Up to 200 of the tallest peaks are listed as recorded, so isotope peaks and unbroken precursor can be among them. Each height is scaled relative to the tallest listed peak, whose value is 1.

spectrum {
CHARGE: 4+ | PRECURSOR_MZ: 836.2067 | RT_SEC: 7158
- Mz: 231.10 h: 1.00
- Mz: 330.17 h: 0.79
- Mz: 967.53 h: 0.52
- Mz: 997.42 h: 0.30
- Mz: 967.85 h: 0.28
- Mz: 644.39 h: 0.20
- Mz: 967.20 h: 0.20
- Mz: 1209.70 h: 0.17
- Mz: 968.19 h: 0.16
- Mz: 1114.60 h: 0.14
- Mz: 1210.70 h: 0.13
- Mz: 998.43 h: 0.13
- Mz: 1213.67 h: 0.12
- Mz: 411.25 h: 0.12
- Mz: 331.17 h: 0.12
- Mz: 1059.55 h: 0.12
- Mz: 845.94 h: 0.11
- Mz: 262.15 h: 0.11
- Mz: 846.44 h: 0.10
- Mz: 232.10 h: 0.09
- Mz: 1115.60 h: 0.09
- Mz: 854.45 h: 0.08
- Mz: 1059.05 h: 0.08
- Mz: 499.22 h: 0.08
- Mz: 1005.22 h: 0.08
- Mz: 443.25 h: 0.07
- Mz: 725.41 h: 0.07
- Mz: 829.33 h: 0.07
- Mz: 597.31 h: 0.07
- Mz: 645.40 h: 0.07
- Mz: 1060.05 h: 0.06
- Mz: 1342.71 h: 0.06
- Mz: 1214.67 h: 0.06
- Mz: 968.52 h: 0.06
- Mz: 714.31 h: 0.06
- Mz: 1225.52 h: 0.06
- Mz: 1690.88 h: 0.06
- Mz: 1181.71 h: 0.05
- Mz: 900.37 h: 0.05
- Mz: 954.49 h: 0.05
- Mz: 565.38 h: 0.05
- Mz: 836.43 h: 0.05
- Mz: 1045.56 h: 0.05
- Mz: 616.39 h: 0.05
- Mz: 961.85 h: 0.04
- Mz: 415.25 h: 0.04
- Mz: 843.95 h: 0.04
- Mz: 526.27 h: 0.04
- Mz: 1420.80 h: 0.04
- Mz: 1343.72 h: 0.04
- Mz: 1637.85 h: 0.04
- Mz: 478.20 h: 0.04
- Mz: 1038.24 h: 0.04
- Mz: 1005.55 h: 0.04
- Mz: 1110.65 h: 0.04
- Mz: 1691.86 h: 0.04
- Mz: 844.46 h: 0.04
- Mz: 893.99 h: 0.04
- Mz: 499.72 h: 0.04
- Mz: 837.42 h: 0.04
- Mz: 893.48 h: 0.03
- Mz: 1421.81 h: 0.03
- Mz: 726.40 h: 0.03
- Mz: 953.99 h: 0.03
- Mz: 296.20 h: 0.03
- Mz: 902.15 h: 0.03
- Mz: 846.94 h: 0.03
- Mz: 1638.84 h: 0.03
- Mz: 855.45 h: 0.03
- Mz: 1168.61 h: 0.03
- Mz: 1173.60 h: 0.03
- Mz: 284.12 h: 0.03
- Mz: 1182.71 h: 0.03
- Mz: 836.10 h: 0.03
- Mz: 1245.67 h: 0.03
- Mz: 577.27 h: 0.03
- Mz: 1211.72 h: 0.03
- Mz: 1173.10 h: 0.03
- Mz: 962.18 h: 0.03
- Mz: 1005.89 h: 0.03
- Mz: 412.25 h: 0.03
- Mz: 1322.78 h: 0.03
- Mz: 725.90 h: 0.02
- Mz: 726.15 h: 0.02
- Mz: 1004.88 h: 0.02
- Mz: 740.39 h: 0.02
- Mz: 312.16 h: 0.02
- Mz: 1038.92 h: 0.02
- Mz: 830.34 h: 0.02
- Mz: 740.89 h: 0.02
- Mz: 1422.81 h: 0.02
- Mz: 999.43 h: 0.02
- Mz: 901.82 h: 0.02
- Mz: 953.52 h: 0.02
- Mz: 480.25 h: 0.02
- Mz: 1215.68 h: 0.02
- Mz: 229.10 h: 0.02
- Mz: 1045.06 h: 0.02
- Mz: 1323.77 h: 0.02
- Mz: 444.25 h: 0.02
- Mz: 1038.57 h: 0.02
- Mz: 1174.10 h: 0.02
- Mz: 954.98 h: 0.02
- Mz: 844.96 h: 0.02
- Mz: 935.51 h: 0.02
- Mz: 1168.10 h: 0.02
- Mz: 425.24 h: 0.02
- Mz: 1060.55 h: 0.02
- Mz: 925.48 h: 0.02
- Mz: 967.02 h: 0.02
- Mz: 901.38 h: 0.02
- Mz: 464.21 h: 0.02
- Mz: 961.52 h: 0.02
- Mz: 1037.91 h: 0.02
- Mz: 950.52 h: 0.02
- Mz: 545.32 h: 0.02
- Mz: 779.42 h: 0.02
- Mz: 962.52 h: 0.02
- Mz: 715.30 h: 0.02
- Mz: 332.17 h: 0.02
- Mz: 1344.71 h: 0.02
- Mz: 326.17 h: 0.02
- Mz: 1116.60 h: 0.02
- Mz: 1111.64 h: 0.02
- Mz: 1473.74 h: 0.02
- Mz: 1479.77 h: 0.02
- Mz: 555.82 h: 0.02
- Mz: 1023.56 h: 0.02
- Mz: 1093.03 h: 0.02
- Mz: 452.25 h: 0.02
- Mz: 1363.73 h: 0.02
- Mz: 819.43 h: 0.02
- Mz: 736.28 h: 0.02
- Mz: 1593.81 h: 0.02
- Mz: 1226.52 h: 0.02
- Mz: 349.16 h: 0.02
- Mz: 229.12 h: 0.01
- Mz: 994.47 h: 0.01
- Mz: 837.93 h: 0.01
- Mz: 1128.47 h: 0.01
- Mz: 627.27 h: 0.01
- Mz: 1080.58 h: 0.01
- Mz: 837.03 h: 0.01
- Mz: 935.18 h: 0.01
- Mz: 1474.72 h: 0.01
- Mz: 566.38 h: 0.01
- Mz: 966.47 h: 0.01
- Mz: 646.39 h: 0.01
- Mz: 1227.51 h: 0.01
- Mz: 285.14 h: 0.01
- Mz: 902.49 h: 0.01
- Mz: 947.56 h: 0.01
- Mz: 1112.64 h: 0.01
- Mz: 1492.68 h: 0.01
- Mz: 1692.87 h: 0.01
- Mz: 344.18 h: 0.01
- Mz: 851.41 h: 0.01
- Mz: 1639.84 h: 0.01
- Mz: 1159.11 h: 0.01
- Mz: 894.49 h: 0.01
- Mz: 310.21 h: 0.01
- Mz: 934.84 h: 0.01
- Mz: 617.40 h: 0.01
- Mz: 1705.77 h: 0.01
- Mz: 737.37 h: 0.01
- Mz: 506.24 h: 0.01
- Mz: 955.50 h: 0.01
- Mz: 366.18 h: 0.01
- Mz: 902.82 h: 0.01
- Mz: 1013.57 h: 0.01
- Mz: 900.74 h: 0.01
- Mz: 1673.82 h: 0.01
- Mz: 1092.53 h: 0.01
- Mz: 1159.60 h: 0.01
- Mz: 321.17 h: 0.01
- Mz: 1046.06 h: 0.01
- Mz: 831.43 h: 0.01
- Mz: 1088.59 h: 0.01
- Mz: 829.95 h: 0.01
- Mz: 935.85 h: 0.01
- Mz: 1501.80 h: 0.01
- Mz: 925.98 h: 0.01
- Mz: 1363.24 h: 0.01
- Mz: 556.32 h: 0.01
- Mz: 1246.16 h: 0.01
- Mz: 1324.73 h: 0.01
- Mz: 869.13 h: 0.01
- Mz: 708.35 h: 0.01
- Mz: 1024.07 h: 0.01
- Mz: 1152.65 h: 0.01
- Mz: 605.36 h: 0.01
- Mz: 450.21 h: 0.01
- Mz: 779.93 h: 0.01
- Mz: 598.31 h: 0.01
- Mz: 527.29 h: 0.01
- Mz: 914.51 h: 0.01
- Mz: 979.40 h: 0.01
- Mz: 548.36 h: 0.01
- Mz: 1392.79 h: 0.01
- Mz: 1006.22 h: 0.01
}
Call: TEVLPVVIRPPTSYVPNHEVFLEKADVHR - 99%
Modified residues: none
Elemental formula: C153H241N41O43
Theoretical neutral mass: 3340.7932 Da
Explained intensity: 49%
Cleavages seen: 19 of 28
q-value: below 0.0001
Source protein: Small ribosomal subunit protein mS41 (LtaPh_3306500, A0A640KQY2)
Position in protein: 38-66
Residues whose order the peaks leave open: T1-E2, V7-I8, P10-V15, V27-R29
Ion assignments:
internal-EV: 229.12
b2: 231.10
b2+i: 232.10
internal-PVV: 296.20
internal-VLP: 310.21
b3-H2O: 312.16
b3: 330.17
b3+i: 331.17
b3+2i: 332.17
internal-PNH: 349.16
internal-HEV: 366.18
y3: 411.25
y3+i: 412.25
a4: 415.25
b4-H2O: 425.24
b4: 443.25
b4+i: 444.25
internal-PNHE: 478.20
y4: 526.27
internal-PVVIR: 565.38
internal-PVVIR+i: 566.38
internal-PNHEV: 577.27
y5: 597.31
y5+i: 598.31
y6: 725.41
y12^2: 740.39
y12^2+i: 740.89
y14^2: 845.94
y14^2+i: 846.44
y14^2+2i: 846.94
y7: 854.45
y7+i: 855.45
y23^3: 901.82
y23^3+i: 902.15
y24^3: 934.84
y24^3+i: 935.18
y24^3+2i: 935.51
y24^3+3i: 935.85
y8: 967.53
y26^3: 1004.88
y26^3+i: 1005.22
y27^3: 1037.91
y27^3+i: 1038.24
y9: 1114.60
y9+i: 1115.60
y9+2i: 1116.60
y20^2: 1168.10
y20^2+i: 1168.61
y10: 1213.67
y10+i: 1214.67
y10+2i: 1215.68
y21^2: 1246.16
y11: 1342.71
y11+i: 1343.72
y11+2i: 1344.71
y12: 1479.77
y13: 1593.81
y14-NH3: 1673.82
y14: 1690.88
Probable second peptide in the scan: IRQFVPPGGGASVSFHPDGPLPMPADSYSDSR, charge 4, m/z 836.16; its peaks: y2 262.15, y4 464.21, b4 545.32, y5 627.27, b5 644.39, y6 714.31, y7 829.33, y8 900.37, y9 997.42, y11 1225.52, y14 1492.68, b16 1637.85

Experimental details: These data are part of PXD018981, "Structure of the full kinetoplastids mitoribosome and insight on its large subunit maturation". Organisms in this study: Leishmania tarentolae and Trypanosoma cruzi cruzi. The protease used was trypsin. The mass spectrometer used was Q Exactive, with HCD as the fragmentation method.